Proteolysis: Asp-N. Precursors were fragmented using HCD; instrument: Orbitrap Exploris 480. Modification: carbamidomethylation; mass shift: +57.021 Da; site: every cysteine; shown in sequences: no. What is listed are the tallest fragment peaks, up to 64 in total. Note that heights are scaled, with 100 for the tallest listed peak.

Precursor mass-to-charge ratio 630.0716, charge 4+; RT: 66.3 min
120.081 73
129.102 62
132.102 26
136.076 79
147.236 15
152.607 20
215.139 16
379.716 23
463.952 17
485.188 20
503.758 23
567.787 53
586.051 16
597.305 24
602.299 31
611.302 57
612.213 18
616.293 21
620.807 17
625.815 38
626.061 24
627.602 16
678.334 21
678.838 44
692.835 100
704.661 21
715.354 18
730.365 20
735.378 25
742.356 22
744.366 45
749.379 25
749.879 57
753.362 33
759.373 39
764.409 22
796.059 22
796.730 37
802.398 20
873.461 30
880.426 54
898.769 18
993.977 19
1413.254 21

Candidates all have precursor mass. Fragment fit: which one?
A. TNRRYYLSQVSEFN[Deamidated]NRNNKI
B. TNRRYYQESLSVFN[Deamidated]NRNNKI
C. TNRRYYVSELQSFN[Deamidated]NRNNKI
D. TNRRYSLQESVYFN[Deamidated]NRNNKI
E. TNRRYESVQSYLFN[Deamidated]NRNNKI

Answer: E

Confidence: 90%
Labelled peaks: {"b11(2+)": 692.835, "imm Y": 136.076, "imm F": 120.081, "b10(2+)": 611.302, "b14(2+)": 880.426, "b9(2+)": 567.787, "p-NH3(4+)": 625.815, "b18(3+)": 753.362, "b10-H2O(2+)": 602.299, "y7": 873.461, "y1": 132.102, "b12(2+)": 749.379, "p-NH3(4+) iso1": 626.061, "b8(2+)": 503.758, "y6(2+)": 379.716, "b19(3+)": 796.059, "b6-H2O": 802.398, "b17(3+)": 715.354}